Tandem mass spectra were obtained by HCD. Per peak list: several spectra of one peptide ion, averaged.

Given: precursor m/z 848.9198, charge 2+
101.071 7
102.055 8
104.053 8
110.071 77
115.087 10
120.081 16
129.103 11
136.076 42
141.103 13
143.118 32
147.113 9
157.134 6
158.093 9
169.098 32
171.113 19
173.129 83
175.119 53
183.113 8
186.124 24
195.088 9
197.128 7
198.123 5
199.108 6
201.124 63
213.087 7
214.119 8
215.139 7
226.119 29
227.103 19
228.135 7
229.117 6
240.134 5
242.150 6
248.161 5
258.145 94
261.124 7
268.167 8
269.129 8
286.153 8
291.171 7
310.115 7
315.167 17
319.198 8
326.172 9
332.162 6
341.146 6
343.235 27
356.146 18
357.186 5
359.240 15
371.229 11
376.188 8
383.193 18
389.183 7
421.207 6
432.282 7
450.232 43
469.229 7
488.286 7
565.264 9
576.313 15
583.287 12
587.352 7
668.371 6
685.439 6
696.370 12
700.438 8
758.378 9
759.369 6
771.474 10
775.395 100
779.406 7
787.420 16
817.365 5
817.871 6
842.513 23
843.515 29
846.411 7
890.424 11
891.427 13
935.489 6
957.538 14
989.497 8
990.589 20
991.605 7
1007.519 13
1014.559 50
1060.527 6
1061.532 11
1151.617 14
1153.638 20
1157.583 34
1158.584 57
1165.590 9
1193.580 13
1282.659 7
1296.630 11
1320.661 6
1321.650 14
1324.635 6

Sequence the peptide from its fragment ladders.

At charge 2+, a precursor m/z of 848.9198 gives a neutral mass of 1695.825 Da.

y series, C-terminal end first, starting from the mass of water plus a proton (19.018):
y1 175.119: +156.101 = R
y3 359.240: +184.121 = a gap, perhaps A + L/I
y4 488.286: +129.046 = E
y5 587.352: +99.066 = V
y6 700.438: +113.086 = L/I
y7 771.474: +71.036 = A
y8 842.513: +71.039 = A
y9 957.538: +115.025 = D
y10 1014.559: +57.021 = G
y11 1151.617: +137.058 = H
y12 1282.659: +131.042 = M
Gap between the last y ion and the whole peptide (MH+): 414.17 = unidentified residues

Partial sequence: [414.17 Da]MHGDAALVE[184.121 Da]R. L stands for leucine or isoleucine, which have the same mass.

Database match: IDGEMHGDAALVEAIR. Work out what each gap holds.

414.17: IDGE, 414.175 by calculation
184.121: AI, 184.121 by calculation
Whole peptide: calculated 1695.825 Da, measured 1695.825.

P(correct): 99%
Assigned peaks:
175.119: y1 +R
359.240: y3 +AI
488.286: y4 +E
587.352: y5 +V
700.438: y6 +L
771.474: y7 +A
842.513: y8 +A
957.538: y9 +D
1014.559: y10 +G
1151.617: y11 +H
576.313: y11++
1282.659: y12 +M
229.117: b2 +ID
158.093: y1-NH3
201.124: a2
258.145: a3
310.115: internal-HGD
102.055: imm E
104.053: imm M
110.071: imm H